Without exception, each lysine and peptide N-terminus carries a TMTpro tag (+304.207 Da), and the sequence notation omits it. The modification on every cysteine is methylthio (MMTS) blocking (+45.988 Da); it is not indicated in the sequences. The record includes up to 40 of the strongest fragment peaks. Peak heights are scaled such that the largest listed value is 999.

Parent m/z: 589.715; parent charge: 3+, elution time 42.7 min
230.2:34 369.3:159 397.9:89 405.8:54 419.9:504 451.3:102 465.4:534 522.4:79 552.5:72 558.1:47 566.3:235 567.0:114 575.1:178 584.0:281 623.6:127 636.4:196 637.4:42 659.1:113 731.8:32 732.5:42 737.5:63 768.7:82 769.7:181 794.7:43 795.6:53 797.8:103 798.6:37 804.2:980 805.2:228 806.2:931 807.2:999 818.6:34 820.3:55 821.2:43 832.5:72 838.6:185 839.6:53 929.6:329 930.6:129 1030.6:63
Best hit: KTPPVNAK (prob. 0.99)
Elemental formula: C62[13C]21H142N14[15N]6O20; Matched intensity: 42%; Protein's organism: Homo sapiens; Order taken from the database: P4-V5
Peak identities: 369.3 = b1++, 419.9 = b2++, 451.3 = y1, 465.4 = y6++, 522.4 = y2, 566.3 = b5++, 584.0 = precursor-H2O+++, 623.6 = b6++, 636.4 = y3, 637.4 = y3 isotope, 659.1 = b7++, 737.5 = b1, 832.5 = y5, 838.6 = b2, 839.6 = b2 isotope, 929.6 = y6, 930.6 = y6 isotope, 1030.6 = y7

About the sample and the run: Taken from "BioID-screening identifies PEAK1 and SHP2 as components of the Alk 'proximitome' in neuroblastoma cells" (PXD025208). Organism: Homo sapiens. Conditions of this sample: strain: neuroblastoma cell line expressing inducible ALK-BirA*; material: cells; extract: streptavidin pull-down of biotinylated proteins. Peptides were generated by digestion with trypsin. Data were collected with CID fragmentation on Orbitrap Fusion Lumos. Expect fragment mass errors of up to 0.5 m/z.